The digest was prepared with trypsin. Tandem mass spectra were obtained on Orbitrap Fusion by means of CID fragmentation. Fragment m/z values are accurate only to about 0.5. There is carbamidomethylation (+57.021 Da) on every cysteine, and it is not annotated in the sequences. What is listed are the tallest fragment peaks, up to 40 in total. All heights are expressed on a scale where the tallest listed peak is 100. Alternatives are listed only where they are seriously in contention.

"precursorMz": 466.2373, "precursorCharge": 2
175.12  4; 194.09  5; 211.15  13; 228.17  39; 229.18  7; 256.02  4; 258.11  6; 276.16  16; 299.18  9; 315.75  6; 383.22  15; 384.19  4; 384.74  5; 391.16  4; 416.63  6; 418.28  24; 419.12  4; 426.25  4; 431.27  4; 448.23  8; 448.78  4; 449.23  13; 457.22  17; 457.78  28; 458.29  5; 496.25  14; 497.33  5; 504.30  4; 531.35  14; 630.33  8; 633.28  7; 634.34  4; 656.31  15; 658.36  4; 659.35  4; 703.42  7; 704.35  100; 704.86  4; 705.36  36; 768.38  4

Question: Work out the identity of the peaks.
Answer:
276.16,y2 +EK
391.16,y3 +D
504.30,y4 +I
633.28,y5 +E
704.35,y6 +A
228.17,b2 +VQ
299.18,b3 +A
656.31,b6 +EID
258.11,y2-H2O
211.15,b2-NH3
768.38,b7-NH3
457.22,parent-H2O++
634.34,y5 M+1

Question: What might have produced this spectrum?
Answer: VQAEIDEK - high

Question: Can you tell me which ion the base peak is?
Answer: m/z 704.35 is due to y6, that is, the last 6 residues (AEIDEK), charge 1+.

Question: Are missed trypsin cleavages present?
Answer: No, none.

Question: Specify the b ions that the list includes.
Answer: b2, b3 and b6.